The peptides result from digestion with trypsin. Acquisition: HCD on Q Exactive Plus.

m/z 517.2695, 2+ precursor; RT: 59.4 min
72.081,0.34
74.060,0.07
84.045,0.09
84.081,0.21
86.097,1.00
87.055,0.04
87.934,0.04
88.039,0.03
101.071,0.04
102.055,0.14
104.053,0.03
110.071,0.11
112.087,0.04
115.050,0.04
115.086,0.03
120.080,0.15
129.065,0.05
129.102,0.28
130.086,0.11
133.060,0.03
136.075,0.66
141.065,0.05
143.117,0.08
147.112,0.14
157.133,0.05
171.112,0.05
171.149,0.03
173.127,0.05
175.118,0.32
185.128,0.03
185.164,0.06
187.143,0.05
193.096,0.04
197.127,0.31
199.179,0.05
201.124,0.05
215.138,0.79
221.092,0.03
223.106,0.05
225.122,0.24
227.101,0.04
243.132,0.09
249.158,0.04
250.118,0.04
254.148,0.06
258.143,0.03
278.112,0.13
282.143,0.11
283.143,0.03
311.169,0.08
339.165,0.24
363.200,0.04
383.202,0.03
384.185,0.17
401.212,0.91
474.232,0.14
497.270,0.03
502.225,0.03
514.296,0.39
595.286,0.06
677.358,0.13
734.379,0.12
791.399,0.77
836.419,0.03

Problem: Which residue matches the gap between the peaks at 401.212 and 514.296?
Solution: The spacing comes out at 113.084. That corresponds to leucine or isoleucine (L/I), residue mass 113.084.

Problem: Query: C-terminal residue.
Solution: R, that is, arginine.

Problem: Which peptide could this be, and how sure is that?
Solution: ELGGYLPER, probability 99%

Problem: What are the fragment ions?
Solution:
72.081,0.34 unassigned
74.060,0.07 unassigned
84.045,0.09 immonium E-H2O
84.081,0.21 unassigned
86.097,1.00 immonium L/I
87.055,0.04 internal GG-CO
87.934,0.04 unassigned
88.039,0.03 unassigned
101.071,0.04 unassigned
102.055,0.14 a1
104.053,0.03 unassigned
110.071,0.11 unassigned
112.087,0.04 immonium R-NH3
115.050,0.04 internal GG
115.086,0.03 unassigned
120.080,0.15 unassigned
129.065,0.05 unassigned
129.102,0.28 unassigned
130.086,0.11 unassigned
133.060,0.03 unassigned
136.075,0.66 immonium Y
141.065,0.05 unassigned
143.117,0.08 internal LG-CO
147.112,0.14 unassigned
157.133,0.05 unassigned
171.112,0.05 internal LG
171.149,0.03 unassigned
173.127,0.05 unassigned
175.118,0.32 y1
185.128,0.03 unassigned
185.164,0.06 unassigned
187.143,0.05 unassigned
193.096,0.04 internal GY-CO
197.127,0.31 unassigned
199.179,0.05 unassigned
201.124,0.05 unassigned
215.138,0.79 a2
221.092,0.03 internal GY
223.106,0.05 unassigned
225.122,0.24 b2-H2O
227.101,0.04 internal PE
243.132,0.09 b2
249.158,0.04 unassigned
250.118,0.04 unassigned
254.148,0.06 unassigned
258.143,0.03 unassigned
278.112,0.13 internal GGY
282.143,0.11 b3-H2O
283.143,0.03 unassigned
311.169,0.08 unassigned
339.165,0.24 b4-H2O
363.200,0.04 unassigned
383.202,0.03 y3-H2O
384.185,0.17 y3-NH3
401.212,0.91 y3
474.232,0.14 unassigned
497.270,0.03 y4-NH3
502.225,0.03 b5-H2O
514.296,0.39 y4
595.286,0.06 unassigned
677.358,0.13 y5
734.379,0.12 y6
791.399,0.77 y7
836.419,0.03 unassigned

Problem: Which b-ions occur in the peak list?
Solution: b2.

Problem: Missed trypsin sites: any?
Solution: No, none.

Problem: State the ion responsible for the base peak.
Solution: Identity of m/z 86.097: immonium L/I - the immonium ion of leucine or isoleucine.

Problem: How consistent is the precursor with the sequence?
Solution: Against the calculated m/z of 517.2693, the error is +0.4 ppm.